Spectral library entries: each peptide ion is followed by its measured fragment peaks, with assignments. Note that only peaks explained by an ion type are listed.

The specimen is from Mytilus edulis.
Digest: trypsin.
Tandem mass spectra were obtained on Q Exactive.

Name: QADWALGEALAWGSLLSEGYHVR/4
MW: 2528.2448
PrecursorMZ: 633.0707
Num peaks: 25
175.118 7 y1
187.071 16 int(AD)
240.135 12 int(GSL-18)
258.146 6 int(GSL)
315.130 5 b3
331.140 7 int(WGS)
424.207 7 y7^2
444.187 5 int(ADWA)
484.183 12 b4-17
555.222 13 b5-17
572.240 6 b5
609.315 6 y11^2
631.330 38 y5
685.327 16 b6
737.877 7 y13^2
760.371 27 y6
847.401 100 y7
853.385 6 b8-18
871.390 19 b8
924.421 6 b9-18
942.429 15 b9
943.445 6 y8-17
960.482 51 y8
1073.558 12 y9
1217.628 29 y11
Confidence: 0.99